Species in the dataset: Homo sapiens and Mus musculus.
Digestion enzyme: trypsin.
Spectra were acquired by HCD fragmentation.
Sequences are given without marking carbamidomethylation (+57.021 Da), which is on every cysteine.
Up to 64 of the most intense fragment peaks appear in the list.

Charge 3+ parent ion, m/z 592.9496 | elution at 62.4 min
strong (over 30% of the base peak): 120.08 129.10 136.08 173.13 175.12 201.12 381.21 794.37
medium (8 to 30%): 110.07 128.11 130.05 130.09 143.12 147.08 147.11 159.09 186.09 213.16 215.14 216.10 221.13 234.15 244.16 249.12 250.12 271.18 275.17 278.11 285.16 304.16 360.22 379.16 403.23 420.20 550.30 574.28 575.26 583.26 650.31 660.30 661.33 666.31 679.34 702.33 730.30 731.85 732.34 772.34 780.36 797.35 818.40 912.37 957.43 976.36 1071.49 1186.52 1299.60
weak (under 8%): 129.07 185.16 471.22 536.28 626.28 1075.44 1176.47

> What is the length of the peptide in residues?
The peptide is 14 residues long.

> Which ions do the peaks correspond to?
147.08 is y1 +Q, 275.17 is y2 +K, 772.34 is y6, 1071.49 is y8 +WI, 1186.52 is y9 +D, 1299.60 is y10 +L, 650.31 is y10(2+), 731.85 is y11(2+) +Y, 201.12 is b2 +VT, 129.07 is y1-H2O, 130.05 is y1-NH3, 780.36 is y12-NH3(2+), 574.28 is b5-NH3, 173.13 is a2, 379.16 is internal TNY, 110.07 is imm(H), 136.08 is imm(Y), 159.09 is imm(W)

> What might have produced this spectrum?
VTNYLDWIHDNMKQ
Match confidence: high
Further peaks fit a co-eluting peptide: TFVQENVYDEFVER (3+, m/z 592.28): 175.12 is y1, 249.12 is b2, 304.16 is y2, 403.23 is y3, 550.30 is y4, 679.34 is y5, 794.37 is y6, 818.40 is b7, 957.43 is y7